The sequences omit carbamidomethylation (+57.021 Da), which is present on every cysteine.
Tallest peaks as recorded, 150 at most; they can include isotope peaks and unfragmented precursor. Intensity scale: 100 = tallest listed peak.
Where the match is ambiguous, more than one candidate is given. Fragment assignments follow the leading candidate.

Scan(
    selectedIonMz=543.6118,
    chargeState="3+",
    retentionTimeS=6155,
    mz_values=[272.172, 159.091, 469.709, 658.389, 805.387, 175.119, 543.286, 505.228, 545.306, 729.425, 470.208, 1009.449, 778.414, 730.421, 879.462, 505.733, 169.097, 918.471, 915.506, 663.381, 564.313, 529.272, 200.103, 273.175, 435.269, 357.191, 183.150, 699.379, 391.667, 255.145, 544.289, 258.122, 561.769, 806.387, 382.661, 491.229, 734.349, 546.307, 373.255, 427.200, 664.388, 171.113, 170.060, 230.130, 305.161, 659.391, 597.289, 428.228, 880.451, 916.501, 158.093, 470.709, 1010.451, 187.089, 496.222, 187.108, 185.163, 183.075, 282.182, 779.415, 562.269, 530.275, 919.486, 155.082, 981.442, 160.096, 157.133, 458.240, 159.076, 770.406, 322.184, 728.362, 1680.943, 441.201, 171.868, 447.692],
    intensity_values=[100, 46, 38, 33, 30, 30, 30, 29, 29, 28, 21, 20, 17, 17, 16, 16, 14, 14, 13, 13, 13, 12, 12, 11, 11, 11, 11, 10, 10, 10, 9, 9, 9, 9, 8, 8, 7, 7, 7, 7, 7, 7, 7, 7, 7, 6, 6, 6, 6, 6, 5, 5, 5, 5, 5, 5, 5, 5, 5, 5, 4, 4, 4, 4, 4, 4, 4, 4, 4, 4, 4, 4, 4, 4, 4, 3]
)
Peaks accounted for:
175.119	y1
272.172	y2
458.240	y4
529.272	y5
699.379	y7
770.406	y8
200.103	b2
728.362	b7
158.093	y1-NH3
255.145	y2-NH3
183.075	b2-NH3
357.191	int(WLG)
428.228	int(QWL)
159.091	imm W
160.096	imm W M+1
273.175	y2 M+1
530.275	y5 M+1
Proposed sequence: AQWLGTAMAGIAADPR, confident, 99%
Precursor mass error: -0.3 ppm
Explained intensity: 30%
Bonds covered: 8 of 15
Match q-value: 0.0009
Likely co-fragmented peptide: HGYHGETVGALAVTDVEIFR [z=4] - y2 322.184, y3 435.269, y4 564.313, y5 663.381, y6 778.414, y7 879.462, b10 1009.449

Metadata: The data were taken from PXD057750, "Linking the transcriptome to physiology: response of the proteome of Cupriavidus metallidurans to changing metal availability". The sample originates from Cupriavidus metallidurans CH34. Sample conditions: medium: Tris-buffered mineral salt medium with sodium gluconate. Proteins were digested with trypsin. Fragmentation was carried out by HCD, with Orbitrap Exploris 480 as the instrument.